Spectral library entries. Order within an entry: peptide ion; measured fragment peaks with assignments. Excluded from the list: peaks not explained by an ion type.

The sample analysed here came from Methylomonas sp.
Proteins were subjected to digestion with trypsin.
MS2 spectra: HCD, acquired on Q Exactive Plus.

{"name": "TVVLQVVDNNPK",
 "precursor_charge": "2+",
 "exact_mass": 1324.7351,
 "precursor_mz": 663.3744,
 "ions": [[101.07, 230, "imm. Q"], [129.10, 298, "y1-H2O"], [130.09, 133, "y1-NH3"], [147.11, 200, "y1"], [173.13, 753, "a2"], [185.17, 155, "int VL-CO"], [187.11, 202, "int VD-CO"], [201.12, 1000, "b2"], [213.16, 114, "int VL"], [214.15, 96, "int LQ-CO"], [215.10, 84, "int VD"], [226.16, 45, "y2-H2O"], [242.15, 178, "int LQ"], [244.17, 220, "y2"], [300.19, 392, "b3"], [341.22, 142, "int VLQ"], [358.21, 102, "y3"], [443.19, 45, "int VDNN"], [448.23, 80, "y8-H2O²⁺"], [455.22, 43, "y4-NH3"], [472.25, 193, "y4"], [587.28, 187, "y5"], [686.35, 328, "y6"], [785.42, 322, "y7"], [895.46, 54, "y8-H2O"], [896.45, 191, "y8-NH3"], [913.48, 171, "y8"], [1026.56, 164, "y9"], [1125.63, 89, "y10"]]}
Match confidence: firm

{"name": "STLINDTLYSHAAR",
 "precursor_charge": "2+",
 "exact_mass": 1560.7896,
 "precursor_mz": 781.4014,
 "ions": [[110.07, 132, "imm. H"], [136.08, 94, "imm. Y"], [143.08, 64, "int AA"], [161.09, 78, "a2"], [171.08, 183, "b2-H2O"], [175.12, 217, "y1"], [189.09, 270, "b2"], [199.18, 159, "int LI-CO"], [227.18, 62, "int LI"], [228.14, 92, "int IN"], [246.16, 76, "y2"], [284.16, 996, "b3-H2O"], [302.17, 302, "b3"], [317.19, 141, "y3"], [343.16, 63, "int IND"], [454.25, 164, "y4"], [541.29, 303, "y5"], [574.28, 73, "y10²⁺"], [704.35, 419, "y6"], [817.43, 226, "y7"], [918.48, 472, "y8"], [1033.51, 346, "y9"], [1129.53, 61, "y10-H2O"], [1130.52, 185, "y10-NH3"], [1147.55, 1000, "y10"], [1260.63, 294, "y11"]]}
Match confidence: firm

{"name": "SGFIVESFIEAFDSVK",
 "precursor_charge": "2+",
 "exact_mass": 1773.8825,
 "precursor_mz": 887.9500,
 "ions": [[120.08, 1000, "imm. F"], [129.10, 34, "y1-H2O"], [130.09, 29, "y1-NH3"], [145.06, 24, "b2"], [147.11, 80, "y1"], [185.16, 70, "int IV-CO"], [201.12, 27, "int VE-CO"], [213.16, 61, "int IV"], [229.12, 47, "int VE"], [233.16, 108, "int FI-CO"], [235.11, 22, "int SF"], [243.13, 45, "int IE"], [246.18, 27, "y2"], [261.16, 62, "int FI"], [292.13, 787, "b3"], [314.17, 28, "int IEA"], [316.15, 23, "int VES"], [318.18, 34, "int GFI"], [333.21, 113, "y3"], [334.14, 23, "int AFD"], [346.14, 29, "int ESF-H2O"], [348.19, 27, "int SFI"], [350.13, 22, "int FDS"], [364.15, 34, "int ESF"], [377.22, 129, "a4"], [387.21, 22, "b4-H2O"], [405.21, 164, "b4"], [421.17, 35, "int AFDS"], [448.24, 142, "y4"], [461.24, 26, "int FIEA"], [476.28, 33, "a5"], [477.23, 39, "int ESFI"], [486.27, 23, "b5-H2O"], [504.28, 40, "b5"], [595.31, 140, "y5"], [666.35, 158, "y6"], [777.38, 36, "y7-H2O"], [795.39, 144, "y7"], [908.47, 119, "y8"], [1055.54, 83, "y9"], [1142.57, 155, "y10"], [1253.60, 39, "y11-H2O"], [1271.62, 177, "y11"], [1370.69, 137, "y12"]]}
Match confidence: firm

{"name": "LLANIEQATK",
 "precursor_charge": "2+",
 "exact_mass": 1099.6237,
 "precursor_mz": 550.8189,
 "ions": [[101.07, 37, "imm. Q"], [129.10, 133, "y1-H2O"], [130.09, 77, "y1-NH3"], [147.11, 106, "y1"], [157.13, 77, "int LA-CO"], [158.09, 28, "int AN-CO"], [185.13, 70, "int LA"], [186.09, 143, "int AN"], [199.18, 1000, "a2"], [200.10, 29, "int QA"], [200.14, 67, "int NI-CO"], [227.18, 397, "b2"], [228.13, 58, "int NI"], [240.10, 45, "int EQ-H2O"], [243.13, 35, "int IE"], [248.16, 94, "y2"], [258.11, 42, "int EQ"], [298.21, 33, "b3"], [299.17, 161, "int LAN"], [319.20, 137, "y3"], [357.18, 31, "int NIE"], [371.19, 39, "int IEQ"], [428.21, 74, "int ANIE"], [429.25, 37, "y4-H2O"], [430.23, 85, "y4-NH3"], [447.26, 156, "y4"], [558.29, 82, "y5-H2O"], [576.30, 238, "y5"], [689.38, 123, "y6"], [786.40, 49, "y7-NH3"], [803.43, 189, "y7"], [857.43, 48, "y8-NH3"], [874.46, 503, "y8"]]}
Match confidence: firm

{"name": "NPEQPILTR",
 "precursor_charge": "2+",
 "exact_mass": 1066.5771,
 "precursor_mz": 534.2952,
 "ions": [[101.07, 132, "imm. Q"], [102.06, 102, "imm. E"], [158.09, 67, "y1-NH3"], [175.12, 303, "y1"], [183.15, 73, "int PI-CO"], [184.11, 75, "a2"], [195.08, 264, "b2-NH3"], [199.11, 125, "int PE-CO"], [209.09, 66, "int PE-H2O"], [211.14, 84, "int PI"], [212.10, 211, "b2"], [226.12, 46, "int QP"], [227.10, 149, "int PE"], [259.14, 48, "y2-NH3"], [276.17, 85, "y2"], [300.20, 43, "y5²⁺"], [323.14, 66, "b3-H2O"], [324.12, 168, "b3-NH3"], [324.23, 42, "int PIL"], [341.15, 116, "b3"], [355.16, 112, "int PEQ"], [355.22, 62, "y6-H2O²⁺"], [372.22, 49, "y3-NH3"], [389.25, 142, "y3"], [502.34, 103, "y4"], [582.36, 47, "y5-NH3"], [599.39, 1000, "y5"], [709.43, 107, "y6-H2O"], [710.42, 264, "y6-NH3"], [727.45, 382, "y6"], [838.48, 101, "y7-H2O"], [856.49, 204, "y7"]]}
Match confidence: firm